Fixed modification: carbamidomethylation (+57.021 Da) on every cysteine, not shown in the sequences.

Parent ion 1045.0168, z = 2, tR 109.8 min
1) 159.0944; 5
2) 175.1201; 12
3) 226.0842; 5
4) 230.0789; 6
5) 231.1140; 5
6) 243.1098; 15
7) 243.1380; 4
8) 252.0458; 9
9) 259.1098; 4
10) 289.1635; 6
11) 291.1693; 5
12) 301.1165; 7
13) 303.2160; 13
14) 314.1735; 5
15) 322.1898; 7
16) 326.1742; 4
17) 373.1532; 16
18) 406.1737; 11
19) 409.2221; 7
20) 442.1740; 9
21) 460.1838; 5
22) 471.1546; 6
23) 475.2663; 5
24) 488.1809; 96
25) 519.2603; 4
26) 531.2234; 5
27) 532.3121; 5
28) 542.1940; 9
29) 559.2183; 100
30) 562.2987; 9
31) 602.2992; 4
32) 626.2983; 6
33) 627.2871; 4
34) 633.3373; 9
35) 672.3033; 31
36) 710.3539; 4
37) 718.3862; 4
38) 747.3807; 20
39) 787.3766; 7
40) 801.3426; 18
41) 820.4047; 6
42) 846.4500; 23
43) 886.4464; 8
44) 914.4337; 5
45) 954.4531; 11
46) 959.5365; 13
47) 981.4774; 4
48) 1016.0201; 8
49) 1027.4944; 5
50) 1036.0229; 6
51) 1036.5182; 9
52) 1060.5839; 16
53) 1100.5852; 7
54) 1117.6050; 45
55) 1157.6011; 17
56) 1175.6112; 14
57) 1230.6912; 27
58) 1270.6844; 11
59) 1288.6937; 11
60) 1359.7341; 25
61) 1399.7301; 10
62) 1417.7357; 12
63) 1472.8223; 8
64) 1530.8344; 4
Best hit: [-18.0106]-EFNDALELDTIVNASGDRK (confidence 0.75)
Neutral mass: 2088.019 Da
Interpreted peaks: [(559.2183, "b5"), (488.1809, "b4"), (672.3033, "b6"), (846.4500, "y8"), (747.3807, "y7"), (801.3426, "b7"), (1157.6011, "y11-H2O"), (373.1532, "b3"), (1060.5839, "y10"), (1175.6112, "y11"), (303.2160, "y2"), (959.5365, "y9"), (1417.7357, "y13"), (1288.6937, "y12"), (1270.6844, "y12-H2O"), (1399.7301, "y13-H2O"), (633.3373, "y6"), (542.1940, "b5-NH3"), (1036.5182, "prec-NH3^2+"), (562.2987, "y5"), (301.1165, "internal NDA"), (230.0789, "internal ND"), (471.1546, "b4-NH3"), (1036.0229, "prec-H2O^2+"), (531.2234, "a5"), (475.2663, "y4"), (914.4337, "b8"), (231.1140, "a2"), (460.1838, "a4"), (314.1735, "internal ALE"), (1530.8344, "y14"), (259.1098, "b2"), (243.1380, "internal LE")]

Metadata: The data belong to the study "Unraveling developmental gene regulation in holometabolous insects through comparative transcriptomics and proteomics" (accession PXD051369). Origin (species): Bombyx mori. Sample conditions: material: whole animal; time: egg, freshly laid (white); stage: egg. Digestion of the proteins employed trypsin. Spectra from Orbitrap Exploris 480, fragmentation method HCD.